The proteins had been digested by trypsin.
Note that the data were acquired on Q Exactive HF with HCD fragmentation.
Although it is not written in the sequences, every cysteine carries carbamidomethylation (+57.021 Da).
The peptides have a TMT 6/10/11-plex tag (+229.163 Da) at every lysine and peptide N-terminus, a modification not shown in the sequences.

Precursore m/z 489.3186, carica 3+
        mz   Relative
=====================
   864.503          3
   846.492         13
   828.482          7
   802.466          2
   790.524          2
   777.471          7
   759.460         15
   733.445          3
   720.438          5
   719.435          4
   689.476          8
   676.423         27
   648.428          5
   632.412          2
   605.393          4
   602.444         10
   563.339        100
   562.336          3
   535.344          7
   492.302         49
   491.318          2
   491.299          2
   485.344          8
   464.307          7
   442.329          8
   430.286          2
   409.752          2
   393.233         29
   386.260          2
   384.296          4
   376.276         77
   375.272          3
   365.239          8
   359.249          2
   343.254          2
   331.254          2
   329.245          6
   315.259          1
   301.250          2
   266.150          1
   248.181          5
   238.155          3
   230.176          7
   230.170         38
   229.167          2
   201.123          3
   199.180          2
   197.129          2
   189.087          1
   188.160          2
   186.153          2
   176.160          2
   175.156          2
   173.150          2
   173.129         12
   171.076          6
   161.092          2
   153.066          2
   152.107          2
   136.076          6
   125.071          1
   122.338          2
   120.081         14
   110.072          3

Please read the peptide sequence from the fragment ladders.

Charge 3+ and m/z 489.3186 put the neutral mass of the precursor at 1464.934 Da.

The y ladder begins at 19.018 (water plus a proton) and is read from the C-terminus:
y1 376.276: +357.258 = K(+229.16)
y3 602.444: +226.168 = tentatively L/I + L/I
y4 689.476: +87.032 = S
y5 790.524: +101.048 = T
From the end of the y ladder to the whole peptide (MH+): 675.42 = unidentified residues

The b-ion series, read from the N-terminus, with a start of 1.007 (one proton):
b1 393.233: +392.226 = Y with the terminal +229.16
b2 492.302: +99.069 = V
b3 563.339: +71.037 = A
b4 676.423: +113.084 = L/I
b5 777.471: +101.048 = T
b6 864.503: +87.032 = S
From the final b ion to the whole peptide (MH+ minus water): 583.43 = unidentified residues

Putting the steps together: YVALTS(226.168 Da)K. This is not a full sequence. Mass does not tell L from I, so L stands for either.

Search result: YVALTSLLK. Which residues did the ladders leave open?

Gap 226.168 -> LL (226.168)
Peptide mass: 1464.932 Da (calculated).

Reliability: secure, 99%
Marked peaks:
m/z 563.339: b3
m/z 376.276: y1
m/z 492.302: b2
m/z 230.170: whole tag
m/z 393.233: b1
m/z 676.423: b4
m/z 759.460: b5-H2O
m/z 846.492: b6-H2O
m/z 173.129: internal-SL-CO
m/z 602.444: y3
m/z 365.239: a1
m/z 689.476: y4
m/z 464.307: a2
m/z 777.471: b5
m/z 535.344: a3
m/z 171.076: internal-TS-H2O
m/z 136.076: imm Y
m/z 648.428: a4
m/z 864.503: b6
m/z 201.123: internal-SL
m/z 359.249: y1-NH3
m/z 790.524: y5
m/z 161.092: internal-TS-CO
m/z 189.087: internal-TS